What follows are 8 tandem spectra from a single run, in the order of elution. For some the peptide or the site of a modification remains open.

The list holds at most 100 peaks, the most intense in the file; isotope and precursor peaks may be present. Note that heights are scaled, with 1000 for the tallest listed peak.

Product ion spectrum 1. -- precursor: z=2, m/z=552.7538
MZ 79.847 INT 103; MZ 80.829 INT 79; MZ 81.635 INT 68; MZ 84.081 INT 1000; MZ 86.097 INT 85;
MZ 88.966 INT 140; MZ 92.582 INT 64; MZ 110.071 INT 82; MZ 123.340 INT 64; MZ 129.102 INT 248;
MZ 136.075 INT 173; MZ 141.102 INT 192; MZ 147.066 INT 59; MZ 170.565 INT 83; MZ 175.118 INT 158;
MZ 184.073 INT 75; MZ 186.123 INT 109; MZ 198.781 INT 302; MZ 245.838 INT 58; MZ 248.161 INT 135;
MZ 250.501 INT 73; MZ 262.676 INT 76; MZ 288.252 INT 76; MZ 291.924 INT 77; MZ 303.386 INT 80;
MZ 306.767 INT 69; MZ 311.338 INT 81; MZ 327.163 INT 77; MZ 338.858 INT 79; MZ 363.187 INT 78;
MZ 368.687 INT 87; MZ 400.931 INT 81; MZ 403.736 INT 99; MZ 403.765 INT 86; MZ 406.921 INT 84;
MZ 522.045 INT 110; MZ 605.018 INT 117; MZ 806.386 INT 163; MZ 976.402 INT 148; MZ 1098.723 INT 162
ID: KFGM(+15.99)DFESK, 55% or another sequence or form, 45%
Interpreted peaks: imm. K-NH3 = 84.081; y1-H2O = 129.102; y8 = 976.402; y3 = 363.187

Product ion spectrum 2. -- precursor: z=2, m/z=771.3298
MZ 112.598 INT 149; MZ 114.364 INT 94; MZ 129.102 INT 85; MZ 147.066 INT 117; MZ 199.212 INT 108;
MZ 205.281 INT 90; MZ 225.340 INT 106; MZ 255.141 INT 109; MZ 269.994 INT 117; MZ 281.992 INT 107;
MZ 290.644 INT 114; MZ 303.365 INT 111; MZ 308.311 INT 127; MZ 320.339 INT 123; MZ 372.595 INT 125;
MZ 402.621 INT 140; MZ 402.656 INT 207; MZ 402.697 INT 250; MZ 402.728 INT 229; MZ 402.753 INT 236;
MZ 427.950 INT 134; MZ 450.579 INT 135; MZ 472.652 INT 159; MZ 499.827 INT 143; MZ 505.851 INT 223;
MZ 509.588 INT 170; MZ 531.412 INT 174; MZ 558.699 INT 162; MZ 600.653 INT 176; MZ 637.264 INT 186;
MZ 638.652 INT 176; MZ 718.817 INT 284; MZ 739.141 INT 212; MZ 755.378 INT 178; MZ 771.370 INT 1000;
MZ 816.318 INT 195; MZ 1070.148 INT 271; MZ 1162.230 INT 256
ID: no confident match

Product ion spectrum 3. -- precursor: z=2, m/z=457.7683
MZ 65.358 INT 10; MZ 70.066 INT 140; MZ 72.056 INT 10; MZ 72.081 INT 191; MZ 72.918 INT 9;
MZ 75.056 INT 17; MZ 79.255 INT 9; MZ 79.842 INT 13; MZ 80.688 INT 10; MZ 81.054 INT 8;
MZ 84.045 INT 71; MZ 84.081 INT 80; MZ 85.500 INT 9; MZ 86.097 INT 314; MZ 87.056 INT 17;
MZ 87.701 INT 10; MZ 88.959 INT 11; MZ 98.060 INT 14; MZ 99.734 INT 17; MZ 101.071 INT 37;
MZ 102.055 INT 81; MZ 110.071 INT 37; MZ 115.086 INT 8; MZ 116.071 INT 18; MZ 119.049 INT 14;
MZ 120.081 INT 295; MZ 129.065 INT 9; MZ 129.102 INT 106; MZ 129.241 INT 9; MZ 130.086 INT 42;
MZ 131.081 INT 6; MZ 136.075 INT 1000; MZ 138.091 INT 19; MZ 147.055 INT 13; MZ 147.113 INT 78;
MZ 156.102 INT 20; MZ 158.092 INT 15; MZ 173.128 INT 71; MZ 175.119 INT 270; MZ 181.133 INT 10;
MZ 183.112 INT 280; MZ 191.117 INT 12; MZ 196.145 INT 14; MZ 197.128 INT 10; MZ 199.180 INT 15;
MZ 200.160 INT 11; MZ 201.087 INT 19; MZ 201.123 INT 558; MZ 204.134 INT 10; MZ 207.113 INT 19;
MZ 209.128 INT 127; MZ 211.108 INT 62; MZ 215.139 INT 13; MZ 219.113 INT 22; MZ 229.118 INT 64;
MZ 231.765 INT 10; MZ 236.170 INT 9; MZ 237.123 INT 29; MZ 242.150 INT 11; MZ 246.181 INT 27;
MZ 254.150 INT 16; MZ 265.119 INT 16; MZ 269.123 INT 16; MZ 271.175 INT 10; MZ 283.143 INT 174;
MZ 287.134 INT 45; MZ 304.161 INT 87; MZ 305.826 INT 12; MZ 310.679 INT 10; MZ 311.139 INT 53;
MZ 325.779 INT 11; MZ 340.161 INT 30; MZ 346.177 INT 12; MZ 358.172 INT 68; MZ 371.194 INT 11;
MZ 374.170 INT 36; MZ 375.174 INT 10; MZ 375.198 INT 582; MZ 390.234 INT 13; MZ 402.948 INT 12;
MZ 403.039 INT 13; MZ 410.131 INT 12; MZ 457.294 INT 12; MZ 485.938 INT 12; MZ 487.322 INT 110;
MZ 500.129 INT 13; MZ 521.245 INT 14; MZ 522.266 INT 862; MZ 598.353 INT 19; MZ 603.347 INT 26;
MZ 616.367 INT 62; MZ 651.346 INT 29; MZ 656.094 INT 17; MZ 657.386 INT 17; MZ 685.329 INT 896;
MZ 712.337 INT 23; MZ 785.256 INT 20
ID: TLPSLVER, 40% or another sequence or form, 60%
Interpreted peaks: imm. L/I = 86.097; y1 = 175.119; imm. V = 72.081; imm. P = 70.066; y2 = 304.161; imm. E = 102.055; imm. E-H2O = 84.045; y2-NH3 = 287.134; y5 = 603.347; y1-NH3 = 158.092; b2 = 215.139; b2-H2O = 197.128

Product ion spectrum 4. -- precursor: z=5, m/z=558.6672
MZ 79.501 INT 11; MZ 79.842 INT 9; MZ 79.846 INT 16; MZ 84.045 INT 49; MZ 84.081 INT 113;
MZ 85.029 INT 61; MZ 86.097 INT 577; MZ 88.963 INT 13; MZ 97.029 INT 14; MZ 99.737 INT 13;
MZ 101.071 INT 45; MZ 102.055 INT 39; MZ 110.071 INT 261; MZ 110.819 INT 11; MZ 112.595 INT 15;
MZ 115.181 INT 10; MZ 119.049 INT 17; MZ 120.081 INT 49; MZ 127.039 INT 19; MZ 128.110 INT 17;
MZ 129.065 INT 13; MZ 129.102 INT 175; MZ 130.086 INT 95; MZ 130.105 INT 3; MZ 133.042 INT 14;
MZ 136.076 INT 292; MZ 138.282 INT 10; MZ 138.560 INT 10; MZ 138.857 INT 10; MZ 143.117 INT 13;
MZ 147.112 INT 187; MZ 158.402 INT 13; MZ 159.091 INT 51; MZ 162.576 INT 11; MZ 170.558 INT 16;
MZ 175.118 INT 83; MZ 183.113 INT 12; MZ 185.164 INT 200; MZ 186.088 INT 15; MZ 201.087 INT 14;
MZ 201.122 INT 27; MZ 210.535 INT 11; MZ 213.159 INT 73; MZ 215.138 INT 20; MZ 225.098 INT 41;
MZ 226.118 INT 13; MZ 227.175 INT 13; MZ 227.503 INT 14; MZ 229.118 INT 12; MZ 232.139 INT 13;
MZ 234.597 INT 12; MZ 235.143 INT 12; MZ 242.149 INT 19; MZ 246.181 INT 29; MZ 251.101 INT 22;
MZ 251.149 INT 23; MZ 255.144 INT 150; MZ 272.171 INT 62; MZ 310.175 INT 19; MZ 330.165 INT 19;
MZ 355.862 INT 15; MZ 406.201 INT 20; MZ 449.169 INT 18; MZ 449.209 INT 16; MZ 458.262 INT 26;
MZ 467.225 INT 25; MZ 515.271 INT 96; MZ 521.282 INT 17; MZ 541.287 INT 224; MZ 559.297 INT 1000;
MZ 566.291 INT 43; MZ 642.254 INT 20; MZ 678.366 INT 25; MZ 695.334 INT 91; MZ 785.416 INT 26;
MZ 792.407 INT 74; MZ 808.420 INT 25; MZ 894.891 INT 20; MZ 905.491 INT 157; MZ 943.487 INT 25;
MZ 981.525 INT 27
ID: no confident match

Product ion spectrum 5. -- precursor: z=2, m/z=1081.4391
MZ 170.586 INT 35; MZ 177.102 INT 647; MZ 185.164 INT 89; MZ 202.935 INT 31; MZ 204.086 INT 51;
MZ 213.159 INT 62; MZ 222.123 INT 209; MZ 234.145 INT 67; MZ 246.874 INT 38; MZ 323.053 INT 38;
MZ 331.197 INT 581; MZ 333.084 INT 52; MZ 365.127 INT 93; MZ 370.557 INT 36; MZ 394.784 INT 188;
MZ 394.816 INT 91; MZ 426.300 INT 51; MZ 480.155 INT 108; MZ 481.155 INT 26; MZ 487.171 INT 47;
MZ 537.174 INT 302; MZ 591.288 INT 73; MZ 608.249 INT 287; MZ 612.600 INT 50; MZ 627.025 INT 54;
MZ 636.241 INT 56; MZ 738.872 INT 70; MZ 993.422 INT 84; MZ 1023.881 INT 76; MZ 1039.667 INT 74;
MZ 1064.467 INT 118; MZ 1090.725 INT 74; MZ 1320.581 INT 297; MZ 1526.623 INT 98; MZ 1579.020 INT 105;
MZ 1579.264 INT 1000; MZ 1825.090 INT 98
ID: none found

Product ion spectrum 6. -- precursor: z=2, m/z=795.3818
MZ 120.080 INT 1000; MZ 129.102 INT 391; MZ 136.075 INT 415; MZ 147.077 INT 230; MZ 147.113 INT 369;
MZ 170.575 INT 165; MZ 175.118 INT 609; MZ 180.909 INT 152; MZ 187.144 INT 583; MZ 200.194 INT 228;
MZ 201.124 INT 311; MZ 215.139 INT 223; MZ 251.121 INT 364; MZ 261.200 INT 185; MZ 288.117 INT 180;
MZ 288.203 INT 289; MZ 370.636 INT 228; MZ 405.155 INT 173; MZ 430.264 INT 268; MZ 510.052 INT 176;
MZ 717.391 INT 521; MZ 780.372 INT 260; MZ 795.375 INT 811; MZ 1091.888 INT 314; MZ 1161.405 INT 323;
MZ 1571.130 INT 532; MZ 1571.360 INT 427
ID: no peptide assigned

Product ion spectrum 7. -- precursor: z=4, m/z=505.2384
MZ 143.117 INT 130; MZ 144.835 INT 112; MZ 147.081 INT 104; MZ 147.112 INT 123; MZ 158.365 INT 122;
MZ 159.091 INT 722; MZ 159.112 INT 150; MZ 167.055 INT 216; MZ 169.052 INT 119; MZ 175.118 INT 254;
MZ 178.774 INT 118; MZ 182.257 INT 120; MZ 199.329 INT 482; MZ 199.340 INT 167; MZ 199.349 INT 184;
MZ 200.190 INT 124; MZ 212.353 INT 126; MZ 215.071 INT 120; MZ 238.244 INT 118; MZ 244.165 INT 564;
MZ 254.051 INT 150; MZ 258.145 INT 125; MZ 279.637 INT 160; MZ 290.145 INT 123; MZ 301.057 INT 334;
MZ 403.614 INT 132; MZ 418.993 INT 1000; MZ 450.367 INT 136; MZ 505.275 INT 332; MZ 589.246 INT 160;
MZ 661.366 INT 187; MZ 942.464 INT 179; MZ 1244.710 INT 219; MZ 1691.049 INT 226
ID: unknown

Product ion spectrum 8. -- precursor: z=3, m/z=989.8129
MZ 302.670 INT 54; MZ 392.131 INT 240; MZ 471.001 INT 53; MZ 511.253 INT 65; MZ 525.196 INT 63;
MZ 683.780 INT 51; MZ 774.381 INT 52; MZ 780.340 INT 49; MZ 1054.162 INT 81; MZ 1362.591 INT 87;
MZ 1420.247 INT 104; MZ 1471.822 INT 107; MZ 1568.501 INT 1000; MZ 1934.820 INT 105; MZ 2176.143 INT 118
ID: unassigned

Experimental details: The sample was sourced from Schistosoma mansoni. Sample conditions: material: esophageal fragment of adult worm; time: adult, 45 days after mouse infection. The protein sample was treated with trypsin for digestion. Instrument | Q Exactive HF.